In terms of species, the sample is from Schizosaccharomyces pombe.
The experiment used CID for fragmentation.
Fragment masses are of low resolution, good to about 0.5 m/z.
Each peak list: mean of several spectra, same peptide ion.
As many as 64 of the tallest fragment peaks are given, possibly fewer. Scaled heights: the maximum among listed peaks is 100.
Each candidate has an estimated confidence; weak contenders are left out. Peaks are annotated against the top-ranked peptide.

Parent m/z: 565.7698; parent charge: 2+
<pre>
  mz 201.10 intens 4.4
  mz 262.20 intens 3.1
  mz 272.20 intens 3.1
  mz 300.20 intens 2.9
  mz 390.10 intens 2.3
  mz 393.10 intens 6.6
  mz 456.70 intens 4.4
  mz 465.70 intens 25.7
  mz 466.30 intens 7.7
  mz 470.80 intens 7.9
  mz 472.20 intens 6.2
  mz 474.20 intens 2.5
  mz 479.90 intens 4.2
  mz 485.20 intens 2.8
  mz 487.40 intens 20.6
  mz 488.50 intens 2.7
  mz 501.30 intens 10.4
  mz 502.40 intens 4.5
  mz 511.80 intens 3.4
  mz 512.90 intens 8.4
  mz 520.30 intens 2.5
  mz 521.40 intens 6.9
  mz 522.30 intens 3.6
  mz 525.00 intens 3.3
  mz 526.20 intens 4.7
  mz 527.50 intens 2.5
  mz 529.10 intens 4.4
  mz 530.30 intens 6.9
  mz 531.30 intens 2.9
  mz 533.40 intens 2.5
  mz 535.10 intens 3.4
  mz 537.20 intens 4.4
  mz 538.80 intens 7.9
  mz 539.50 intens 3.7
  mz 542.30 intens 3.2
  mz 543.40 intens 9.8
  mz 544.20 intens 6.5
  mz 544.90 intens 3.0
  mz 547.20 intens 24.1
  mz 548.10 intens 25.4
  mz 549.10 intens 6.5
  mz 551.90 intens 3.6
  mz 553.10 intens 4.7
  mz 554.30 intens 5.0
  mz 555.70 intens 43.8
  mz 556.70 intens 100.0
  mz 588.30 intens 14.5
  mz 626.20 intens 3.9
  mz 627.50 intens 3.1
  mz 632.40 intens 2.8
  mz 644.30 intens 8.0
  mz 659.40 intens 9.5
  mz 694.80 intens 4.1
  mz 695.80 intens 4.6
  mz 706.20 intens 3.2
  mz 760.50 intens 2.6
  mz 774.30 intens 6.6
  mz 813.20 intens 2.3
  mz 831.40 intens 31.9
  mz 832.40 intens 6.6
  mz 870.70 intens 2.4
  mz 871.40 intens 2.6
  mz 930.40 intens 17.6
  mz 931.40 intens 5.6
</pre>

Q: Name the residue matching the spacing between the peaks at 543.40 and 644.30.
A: The residue matching the gap of 100.90 is threonine (T), residue mass 101.05.

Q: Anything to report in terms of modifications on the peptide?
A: The answer is no.

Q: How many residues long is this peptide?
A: Number of residues: 12.

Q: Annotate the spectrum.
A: 390.10 (y4), 487.40 (y5), 588.30 (y6), 659.40 (y7), 774.30 (y8), 831.40 (y9), 930.40 (y10), 465.70 (y10^2+), 201.10 (b2), 300.20 (b3), 472.20 (b5), 543.40 (b6), 644.30 (b7), 626.20 (b7-H2O), 272.20 (a3), 556.70 (p-H2O^2+), 488.50 (y5 isotope), 832.40 (y9 isotope), 931.40 (y10 isotope)

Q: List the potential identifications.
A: AEVGDATPEGGK
Confidence: confident, 99%
Competing matches: none

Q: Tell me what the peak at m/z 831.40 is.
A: m/z 831.40: y9, the last 9 residues (GDATPEGGK), charge 1+.

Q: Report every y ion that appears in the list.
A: y4, y5, y6, y7, y8, y9 and y10.

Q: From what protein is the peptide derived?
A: Exosome complex component rrp42 (rrp42, O60124), residues 65 to 76.

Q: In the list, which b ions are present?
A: b2, b3, b5, b6 and b7.